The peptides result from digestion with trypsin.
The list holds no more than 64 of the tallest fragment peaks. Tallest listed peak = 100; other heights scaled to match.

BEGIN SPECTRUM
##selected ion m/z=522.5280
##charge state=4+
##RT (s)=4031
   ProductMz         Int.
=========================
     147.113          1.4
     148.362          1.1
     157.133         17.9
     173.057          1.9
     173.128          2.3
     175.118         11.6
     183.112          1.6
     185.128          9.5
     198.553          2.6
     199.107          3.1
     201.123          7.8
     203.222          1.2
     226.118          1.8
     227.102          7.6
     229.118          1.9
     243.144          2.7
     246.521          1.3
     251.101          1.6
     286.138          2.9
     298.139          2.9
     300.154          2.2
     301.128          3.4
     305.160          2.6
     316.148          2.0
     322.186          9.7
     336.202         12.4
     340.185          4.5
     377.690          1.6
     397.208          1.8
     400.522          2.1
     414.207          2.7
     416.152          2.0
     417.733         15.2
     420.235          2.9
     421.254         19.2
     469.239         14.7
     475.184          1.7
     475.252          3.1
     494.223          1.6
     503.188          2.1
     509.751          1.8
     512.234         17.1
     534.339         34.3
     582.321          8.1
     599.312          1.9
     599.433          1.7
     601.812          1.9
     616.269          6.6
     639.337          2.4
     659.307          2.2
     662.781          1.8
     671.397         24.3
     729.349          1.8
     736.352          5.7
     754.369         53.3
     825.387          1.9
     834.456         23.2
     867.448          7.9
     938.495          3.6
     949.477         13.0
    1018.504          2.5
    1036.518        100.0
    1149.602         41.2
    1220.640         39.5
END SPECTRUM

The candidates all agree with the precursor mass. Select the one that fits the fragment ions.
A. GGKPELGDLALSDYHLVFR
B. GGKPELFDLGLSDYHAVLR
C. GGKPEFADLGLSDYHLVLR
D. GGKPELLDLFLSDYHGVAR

A, GGKPELGDLALSDYHLVFR.

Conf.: 99%
Peak assignments:
157.13	internal-LA-28
173.13	internal-LS-28
175.12	y1
183.11	internal-LS-18
185.13	internal-LA
199.11	internal-PE-28
201.12	internal-LS
226.12	b3-17
227.10	internal-PE
229.12	internal-DL
243.14	b3
286.14	internal-LGD
298.14	internal-LSD-18
300.15	internal-ELG
301.13	internal-YH
305.16	y2-17
316.15	internal-LSD
322.19	y2
336.20	y5^2
340.19	internal-PEL
377.69	b8^2
397.21	internal-PELG
416.15	internal-DYH
417.73	y6^2
421.25	y3
469.24	b5
475.25	y7^2
503.19	internal-SDYH
509.75	y8-18^2
512.23	internal-PELGD
534.34	y4
582.32	b6
601.81	y10-18^2
639.34	b7
671.40	y5
736.35	b8-18
754.37	b8
834.46	y6
867.45	b9
938.50	b10
949.48	y7
1018.50	y8-18
1036.52	y8
1149.60	y9
1220.64	y10